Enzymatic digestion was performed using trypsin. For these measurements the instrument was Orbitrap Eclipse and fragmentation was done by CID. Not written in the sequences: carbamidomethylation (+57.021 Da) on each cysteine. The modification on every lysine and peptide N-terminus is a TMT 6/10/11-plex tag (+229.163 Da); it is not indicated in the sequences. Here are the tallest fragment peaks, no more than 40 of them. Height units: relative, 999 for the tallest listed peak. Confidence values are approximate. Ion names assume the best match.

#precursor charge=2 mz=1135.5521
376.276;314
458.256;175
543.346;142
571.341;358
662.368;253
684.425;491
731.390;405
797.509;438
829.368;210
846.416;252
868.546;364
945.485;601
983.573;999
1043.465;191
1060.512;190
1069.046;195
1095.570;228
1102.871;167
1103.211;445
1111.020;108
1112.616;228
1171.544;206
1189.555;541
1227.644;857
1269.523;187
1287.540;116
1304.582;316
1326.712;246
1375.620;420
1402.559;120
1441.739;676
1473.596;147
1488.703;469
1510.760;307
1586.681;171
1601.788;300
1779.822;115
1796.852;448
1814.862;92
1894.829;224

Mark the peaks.
  376.276 y1 +K
  662.368 y4 +GND
  829.368 y5 +S[Phospho]
  1043.465 y7 +VD
  1287.540 y9 +ED
  1402.559 y10 +D
  1473.596 y11 +A
  1586.681 y12 +L
  458.256 b2 +NN
  571.341 b3 +I
  684.425 b4 +I
  797.509 b5 +L
  868.546 b6 +A
  983.573 b7 +D
  1112.616 b8 +E
  1227.644 b9 +D
  1326.712 b10 +V
  1441.739 b11 +D
  1894.829 b15
  731.390 y5-H3PO4
  846.416 y6-H3PO4
  945.485 y7-H3PO4
  1060.512 y8-H3PO4
  1189.555 y9-H3PO4
  1269.523 y9-H2O
  1304.582 y10-H3PO4
  1375.620 y11-H3PO4
  1488.703 y12-H3PO4
  1601.788 y13-H3PO4
  1510.760 b12-H3PO4
  1796.852 b15-H3PO4
  543.346 a3

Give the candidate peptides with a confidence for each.
NNIILADEDVDS[Phospho]GNDK
Certainty: 0.99
Alternative assignments: none close

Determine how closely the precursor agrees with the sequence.
Calc. m/z 1135.5513, error +0.7 ppm.

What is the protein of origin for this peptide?
Uncharacterized protein (PF3D7_0704000, C0H4K3), residues 2062 to 2077.